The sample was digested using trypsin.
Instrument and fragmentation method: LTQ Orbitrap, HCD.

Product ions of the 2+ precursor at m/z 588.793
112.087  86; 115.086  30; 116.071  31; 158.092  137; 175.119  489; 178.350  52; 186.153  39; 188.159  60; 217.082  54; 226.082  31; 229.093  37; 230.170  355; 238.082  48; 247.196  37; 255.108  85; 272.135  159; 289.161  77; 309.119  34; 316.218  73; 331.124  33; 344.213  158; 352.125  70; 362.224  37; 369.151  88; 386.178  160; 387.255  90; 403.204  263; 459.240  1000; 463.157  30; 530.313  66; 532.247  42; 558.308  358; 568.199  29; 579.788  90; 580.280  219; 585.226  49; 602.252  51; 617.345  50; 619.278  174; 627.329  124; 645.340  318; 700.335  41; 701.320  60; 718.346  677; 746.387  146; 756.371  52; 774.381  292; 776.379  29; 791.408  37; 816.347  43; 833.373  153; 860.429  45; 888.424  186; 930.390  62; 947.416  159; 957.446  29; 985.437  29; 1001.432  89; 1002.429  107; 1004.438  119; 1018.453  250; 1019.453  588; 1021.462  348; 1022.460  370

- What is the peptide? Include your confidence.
  [+229.1629]-NDVSENNR
Est. probability: 0.99

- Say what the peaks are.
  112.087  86 imm. R-NH3; 115.086  30 ?; 116.071  31 ?; 158.092  137 y(1)-NH3; 175.119  489 y(1); 178.350  52 ?; 186.153  39 ?; 188.159  60 ?; 217.082  54 internal SE; 226.082  31 ?; 229.093  37 internal NN; 230.170  355 cleaved tag; 238.082  48 ?; 247.196  37 ?; 255.108  85 ?; 272.135  159 y(2)-NH3; 289.161  77 y(2); 309.119  34 ?; 316.218  73 a(1); 331.124  33 internal SEN; 344.213  158 b(1); 352.125  70 ?; 362.224  37 ?; 369.151  88 ?; 386.178  160 y(3)-NH3; 387.255  90 ?; 403.204  263 y(3); 459.240  1000 b(2); 463.157  30 ?; 530.313  66 a(3); 532.247  42 y(4); 558.308  358 b(3); 568.199  29 ?; 579.788  90 prec-H2O++; 580.280  219 prec-NH3++; 585.226  49 ?; 602.252  51 y(5)-NH3; 617.345  50 a(4); 619.278  174 y(5); 627.329  124 b(4)-H2O; 645.340  318 b(4); 700.335  41 y(6)-H2O; 701.320  60 y(6)-NH3; 718.346  677 y(6); 746.387  146 a(5); 756.371  52 b(5)-H2O; 774.381  292 b(5); 776.379  29 ?; 791.408  37 ?; 816.347  43 y(7)-NH3; 833.373  153 y(7); 860.429  45 a(6); 888.424  186 b(6); 930.390  62 ?; 947.416  159 ?; 957.446  29 ?; 985.437  29 b(7)-NH3; 1001.432  89 ?; 1002.429  107 ?; 1004.438  119 ?; 1018.453  250 ?; 1019.453  588 ?; 1021.462  348 ?; 1022.460  370 ?